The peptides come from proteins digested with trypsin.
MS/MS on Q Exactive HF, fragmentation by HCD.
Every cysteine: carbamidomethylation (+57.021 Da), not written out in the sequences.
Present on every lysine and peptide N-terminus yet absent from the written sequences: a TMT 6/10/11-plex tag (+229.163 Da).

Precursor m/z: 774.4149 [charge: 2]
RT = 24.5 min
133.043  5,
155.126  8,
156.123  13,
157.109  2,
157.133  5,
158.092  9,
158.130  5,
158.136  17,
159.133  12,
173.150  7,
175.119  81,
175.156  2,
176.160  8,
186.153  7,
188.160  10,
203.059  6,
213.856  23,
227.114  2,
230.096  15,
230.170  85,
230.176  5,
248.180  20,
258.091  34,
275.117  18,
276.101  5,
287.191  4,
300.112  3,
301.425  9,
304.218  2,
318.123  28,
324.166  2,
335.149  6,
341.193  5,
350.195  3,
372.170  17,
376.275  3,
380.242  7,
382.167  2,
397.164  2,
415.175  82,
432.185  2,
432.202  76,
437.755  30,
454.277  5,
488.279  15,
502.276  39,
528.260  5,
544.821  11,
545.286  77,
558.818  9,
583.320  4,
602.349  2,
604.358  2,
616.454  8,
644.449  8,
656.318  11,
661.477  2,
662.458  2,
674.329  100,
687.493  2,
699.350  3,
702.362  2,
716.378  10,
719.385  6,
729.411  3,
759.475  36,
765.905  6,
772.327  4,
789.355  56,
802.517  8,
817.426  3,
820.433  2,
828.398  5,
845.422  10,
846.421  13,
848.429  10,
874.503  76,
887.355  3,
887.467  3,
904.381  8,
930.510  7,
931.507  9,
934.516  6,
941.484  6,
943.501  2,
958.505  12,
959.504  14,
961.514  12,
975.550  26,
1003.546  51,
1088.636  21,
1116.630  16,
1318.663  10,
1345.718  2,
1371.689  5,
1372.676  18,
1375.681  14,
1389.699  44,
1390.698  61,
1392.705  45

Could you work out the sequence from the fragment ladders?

Neutral precursor mass: 1546.815 Da, from m/z 774.4149 at charge 2+.

y series | from C-terminus | start H2O + H+ (19.018):
y1 175.119: +156.101 = R
y2 335.149: +160.030 = C(+57.02)
y3 432.202: +97.053 = P
y4 545.286: +113.084 = L/I
y5 674.329: +129.043 = E
y6 789.355: +115.026 = D
y7 904.381: +115.026 = D
Remainder from the last y ion to MH+: 643.44 = a gap, perhaps G + K(+229.16), after taking off the terminal +229.16

b series, read from the N-terminus, starting from a proton (1.007):
b1 287.191: +286.184 = G with the terminal +229.16
b2 644.449: +357.258 = K(+229.16)
b3 759.475: +115.026 = D
b4 874.503: +115.028 = D
b5 1003.546: +129.043 = E
b6 1116.630: +113.084 = L/I
Whole peptide (MH+, less water) minus the last b ion: 413.18 = residues not identified by this step

Result: GKDDEIPCR, 1546.818 Da (calculated). The ladders do not distinguish L from I.

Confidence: 99%
Assigned peaks: 133.043 immonium C(cam) | 157.109 y1-H2O | 158.092 y1-NH3 | 175.119 y1 | 230.096 internal PC-CO | 230.170 cleaved tag | 258.091 internal PC | 287.191 b1 | 318.123 y2-NH3 | 335.149 y2 | 415.175 y3-NH3 | 432.202 y3 | 437.755 b4^2 | 502.276 b5^2 | 528.260 y4-NH3 | 545.286 y4 | 558.818 b6^2 | 616.454 a2 | 644.449 b2 | 656.318 y5-H2O | 674.329 y5 | 759.475 b3 | 765.905 parent-NH3^2 | 772.327 y6-NH3 | 789.355 y6 | 874.503 b4 | 887.355 y7-NH3 | 904.381 y7 | 975.550 a5 | 1003.546 b5 | 1088.636 a6 | 1116.630 b6